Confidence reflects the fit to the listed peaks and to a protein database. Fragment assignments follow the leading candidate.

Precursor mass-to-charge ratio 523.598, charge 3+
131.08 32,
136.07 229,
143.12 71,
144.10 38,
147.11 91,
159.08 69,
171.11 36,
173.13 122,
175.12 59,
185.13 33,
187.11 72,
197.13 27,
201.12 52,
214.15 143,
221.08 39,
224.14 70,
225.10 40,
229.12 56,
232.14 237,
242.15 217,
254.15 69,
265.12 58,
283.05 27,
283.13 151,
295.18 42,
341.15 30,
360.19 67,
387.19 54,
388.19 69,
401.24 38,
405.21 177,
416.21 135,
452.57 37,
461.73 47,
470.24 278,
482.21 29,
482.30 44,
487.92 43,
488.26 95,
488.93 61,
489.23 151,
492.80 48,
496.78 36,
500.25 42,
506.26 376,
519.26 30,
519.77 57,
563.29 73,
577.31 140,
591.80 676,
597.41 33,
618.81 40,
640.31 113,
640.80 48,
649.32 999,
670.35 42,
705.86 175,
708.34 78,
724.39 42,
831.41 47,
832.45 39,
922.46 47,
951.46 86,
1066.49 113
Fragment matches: 175.12 is y1 +R, 232.14 is y2 +G, 470.24 is y10^2+, 519.77 is y11^2+ +V, 563.29 is y12^2+ +S, 591.80 is y13^2+ +G, 649.32 is y14^2+ +D, 705.86 is y15^2+ +I, 159.08 is b2 +AS, 922.46 is y10-17, 461.73 is y10-17^2+, 640.31 is y14-18^2+, 640.80 is y14-17^2+, 254.15 is b3-18, 519.26 is b12-17^2+, 131.08 is a2, 173.13 is SI-28 internal, 187.11 is SV internal, 197.13 is VP internal, 201.12 is SI internal, 229.12 is ID internal, 341.15 is GPAD internal
Leading candidate: ASIDGSVPGGRGPADGR - 0.99
Formula: C63H105N23O24
Intensity explained: 49%
Precursor neutral mass: 1567.772 Da
Residues whose order the peaks leave open: A1-S2, P8-D15

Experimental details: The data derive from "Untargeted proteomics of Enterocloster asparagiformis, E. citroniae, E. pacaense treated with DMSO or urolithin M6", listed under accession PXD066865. Sample details: material: cell lysate; treatment: vehicle (DMSO); time: 4 h. Digested with trypsin. Spectra from Orbitrap Fusion.